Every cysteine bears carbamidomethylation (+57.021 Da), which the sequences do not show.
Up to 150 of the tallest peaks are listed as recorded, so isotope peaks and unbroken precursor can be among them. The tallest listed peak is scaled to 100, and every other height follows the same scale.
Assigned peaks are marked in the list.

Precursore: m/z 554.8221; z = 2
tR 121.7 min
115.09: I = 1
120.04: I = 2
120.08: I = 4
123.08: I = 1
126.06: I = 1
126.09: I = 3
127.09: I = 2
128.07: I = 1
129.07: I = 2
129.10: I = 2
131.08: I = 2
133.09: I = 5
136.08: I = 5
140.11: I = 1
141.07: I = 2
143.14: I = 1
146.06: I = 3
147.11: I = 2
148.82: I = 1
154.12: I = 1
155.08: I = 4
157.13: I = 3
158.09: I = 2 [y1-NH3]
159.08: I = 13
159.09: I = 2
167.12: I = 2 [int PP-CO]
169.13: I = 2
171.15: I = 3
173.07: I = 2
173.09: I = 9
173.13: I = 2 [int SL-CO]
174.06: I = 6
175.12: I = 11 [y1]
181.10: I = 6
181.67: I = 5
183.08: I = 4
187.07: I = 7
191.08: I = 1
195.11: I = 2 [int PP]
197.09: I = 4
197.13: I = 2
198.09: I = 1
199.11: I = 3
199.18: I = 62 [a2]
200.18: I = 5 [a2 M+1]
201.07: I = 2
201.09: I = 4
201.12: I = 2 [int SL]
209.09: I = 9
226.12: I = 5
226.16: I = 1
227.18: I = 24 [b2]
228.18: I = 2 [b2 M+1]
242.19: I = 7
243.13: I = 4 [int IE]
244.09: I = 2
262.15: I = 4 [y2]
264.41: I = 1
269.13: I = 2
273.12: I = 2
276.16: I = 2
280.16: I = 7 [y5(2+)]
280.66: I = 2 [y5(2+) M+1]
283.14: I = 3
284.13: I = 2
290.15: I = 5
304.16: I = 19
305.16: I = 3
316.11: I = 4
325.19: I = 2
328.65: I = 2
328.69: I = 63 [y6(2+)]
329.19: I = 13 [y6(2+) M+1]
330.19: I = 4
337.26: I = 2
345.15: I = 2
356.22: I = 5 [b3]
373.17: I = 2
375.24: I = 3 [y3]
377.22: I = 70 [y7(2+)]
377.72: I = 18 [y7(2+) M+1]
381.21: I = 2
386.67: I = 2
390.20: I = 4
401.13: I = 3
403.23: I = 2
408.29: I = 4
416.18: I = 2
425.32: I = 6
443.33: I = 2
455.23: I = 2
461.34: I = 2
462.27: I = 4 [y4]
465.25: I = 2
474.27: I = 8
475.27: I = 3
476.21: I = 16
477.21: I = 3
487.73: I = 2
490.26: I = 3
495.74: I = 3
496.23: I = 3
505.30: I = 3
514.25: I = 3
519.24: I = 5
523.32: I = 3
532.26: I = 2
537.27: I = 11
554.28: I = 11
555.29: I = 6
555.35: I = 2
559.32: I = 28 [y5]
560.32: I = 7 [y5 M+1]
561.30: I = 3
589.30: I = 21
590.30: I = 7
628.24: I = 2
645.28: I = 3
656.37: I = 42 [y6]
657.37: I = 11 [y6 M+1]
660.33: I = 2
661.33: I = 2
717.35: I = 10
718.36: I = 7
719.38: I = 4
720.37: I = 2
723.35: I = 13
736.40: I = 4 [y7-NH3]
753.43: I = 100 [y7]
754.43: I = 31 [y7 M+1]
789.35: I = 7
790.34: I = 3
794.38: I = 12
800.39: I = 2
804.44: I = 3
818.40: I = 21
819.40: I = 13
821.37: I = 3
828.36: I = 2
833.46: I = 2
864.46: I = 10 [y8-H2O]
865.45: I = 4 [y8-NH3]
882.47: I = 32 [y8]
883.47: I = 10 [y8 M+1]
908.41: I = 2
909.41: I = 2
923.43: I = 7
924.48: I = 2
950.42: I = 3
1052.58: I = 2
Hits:
#1 LIEPPPSLSR - near certain, 99%
Monoisotopic mass: 1107.6288 Da | Explained intensity: 54% | Bonds covered: 8 of 9 | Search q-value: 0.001 | Protein match: Probable cold shock-like protein B CspB (cspB, I6WZM9) | Observed mass: 1107.630 Da

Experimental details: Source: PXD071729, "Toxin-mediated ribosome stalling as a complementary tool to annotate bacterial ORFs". Species: Mycobacterium tuberculosis H37Rv. Enzyme used for proteolysis: trypsin. Acquired on Orbitrap Eclipse.